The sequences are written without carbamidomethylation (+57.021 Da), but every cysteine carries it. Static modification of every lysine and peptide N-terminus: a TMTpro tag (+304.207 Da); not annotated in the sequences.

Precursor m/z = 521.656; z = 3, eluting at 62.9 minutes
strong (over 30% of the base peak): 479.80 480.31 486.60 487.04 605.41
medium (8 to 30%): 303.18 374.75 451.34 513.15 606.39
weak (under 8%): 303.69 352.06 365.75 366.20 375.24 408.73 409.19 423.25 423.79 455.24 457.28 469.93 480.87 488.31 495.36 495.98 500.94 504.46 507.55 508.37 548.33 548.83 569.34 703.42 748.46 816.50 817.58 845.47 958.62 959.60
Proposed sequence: GQGAINLPGK
Probability: 0.90
Formula: C57[13C]14H121N15[15N]4O19; Calculated mass: 1561.9437 Da; Backbone bonds with an ion: 5 of 9; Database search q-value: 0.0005; Source protein: tRNA(Ile)-lysidine synthase (tilS, A0A291QD92); Location: 319-328; Precursor neutral mass: 1561.946 Da; Residues whose order the peaks leave open: G1-I5
Assigned peaks:
451.34 y(1)
508.37 y(2)
605.41 y(3)
303.18 y(3)^2
366.20 b(5)^2
845.47 b(6)
423.25 b(6)^2
958.62 b(7)
479.80 b(7)^2
606.39 y(3) M+1
959.60 b(7) M+1

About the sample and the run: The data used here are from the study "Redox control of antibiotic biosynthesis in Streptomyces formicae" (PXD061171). Material from Streptomyces formicae was analysed. The digest was prepared with trypsin. Which instrument and fragmentation? Orbitrap Eclipse and CID. Expect fragment mass errors of up to 0.5 m/z.